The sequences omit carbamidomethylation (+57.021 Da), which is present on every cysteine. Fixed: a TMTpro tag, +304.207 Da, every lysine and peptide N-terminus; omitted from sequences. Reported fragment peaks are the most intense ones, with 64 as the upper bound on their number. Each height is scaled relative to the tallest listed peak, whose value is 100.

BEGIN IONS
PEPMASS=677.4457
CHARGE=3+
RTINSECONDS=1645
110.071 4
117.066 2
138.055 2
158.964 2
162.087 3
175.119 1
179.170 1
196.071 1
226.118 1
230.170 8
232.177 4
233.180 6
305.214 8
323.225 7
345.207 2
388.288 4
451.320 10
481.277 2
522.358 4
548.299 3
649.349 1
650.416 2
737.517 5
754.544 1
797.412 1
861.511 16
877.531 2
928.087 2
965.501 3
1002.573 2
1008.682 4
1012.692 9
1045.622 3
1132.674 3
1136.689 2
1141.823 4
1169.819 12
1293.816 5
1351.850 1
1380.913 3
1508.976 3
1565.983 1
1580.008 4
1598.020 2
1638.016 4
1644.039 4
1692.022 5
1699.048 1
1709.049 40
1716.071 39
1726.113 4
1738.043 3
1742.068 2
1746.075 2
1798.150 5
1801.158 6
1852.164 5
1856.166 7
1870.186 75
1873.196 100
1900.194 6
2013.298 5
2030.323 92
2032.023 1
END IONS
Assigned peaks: 451.32 [y1 +K], 522.36 [y2 +A], 650.42 [y3 +Q], 861.51 [y5 +PN], 1293.82 [y6 +K], 737.52 [b1 +K], 1169.82 [b2 +K], 1380.91 [b4 +PN], 1508.98 [b5 +Q], 1580.01 [b6 +A], 1141.82 [a2], 2030.32 [p], 305.21 [tag ion]
Candidates, best first:
  KKPNQAK (90%)
Chemical formula: C67[13C]28H164N16[15N]8O22; Monoisotopic mass: 2029.3154 Da; Error: -0.1 ppm; Share of listed intensity explained: 29%; Bonds covered: 5 of 6; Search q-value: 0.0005; Measured neutral mass: 2029.315 Da; Stretches of unproven order: P3-N4

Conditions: The biological material was derived from Rattus norvegicus. Sample conditions: material: hippocampus; time: aged (70 weeks old at start); tmt mix: ethanol gavage and water gavage rats; fraction: 1. Protease used: trypsin. Data acquired on Q Exactive HF.